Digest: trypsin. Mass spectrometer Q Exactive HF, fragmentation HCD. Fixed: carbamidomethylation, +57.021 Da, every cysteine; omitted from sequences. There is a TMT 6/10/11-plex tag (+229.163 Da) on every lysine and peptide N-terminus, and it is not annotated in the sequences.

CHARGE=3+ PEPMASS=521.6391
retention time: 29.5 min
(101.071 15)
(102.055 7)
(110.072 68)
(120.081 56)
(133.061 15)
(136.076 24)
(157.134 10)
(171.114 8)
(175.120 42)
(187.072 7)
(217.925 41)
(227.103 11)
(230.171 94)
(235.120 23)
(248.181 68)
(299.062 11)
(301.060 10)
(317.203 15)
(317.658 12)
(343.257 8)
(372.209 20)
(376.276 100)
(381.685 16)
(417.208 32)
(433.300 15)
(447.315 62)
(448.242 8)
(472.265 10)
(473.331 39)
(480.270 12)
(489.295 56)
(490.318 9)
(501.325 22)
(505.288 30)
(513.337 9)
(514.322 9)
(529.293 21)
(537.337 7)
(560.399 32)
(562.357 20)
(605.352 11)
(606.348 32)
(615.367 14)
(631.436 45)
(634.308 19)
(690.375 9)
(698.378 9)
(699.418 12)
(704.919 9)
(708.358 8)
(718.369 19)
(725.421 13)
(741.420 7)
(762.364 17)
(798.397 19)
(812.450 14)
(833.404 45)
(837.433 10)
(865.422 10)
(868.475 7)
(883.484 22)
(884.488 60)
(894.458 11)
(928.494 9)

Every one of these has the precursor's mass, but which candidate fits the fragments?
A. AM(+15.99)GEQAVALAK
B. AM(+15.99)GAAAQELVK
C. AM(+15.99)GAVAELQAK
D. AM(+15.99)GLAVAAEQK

Answer: A, AM(+15.99)GEQAVALAK. b and y ions matched in the spectrum: 8 for A, 3 for B, 3 for C and 2 for D.

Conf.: confident, 99%
Ion assignments:
* 101.071 = imm(Q)
* 102.055 = imm(E)
* 230.171 = tag ion
* 376.276 = y1+
* 447.315 = y2+
* 448.242 = b2+
* 560.399 = y3+
* 631.436 = y4+
* 634.308 = b4+
* 762.364 = b5+
* 833.404 = b6+
* 868.475 = b7-CH4SO+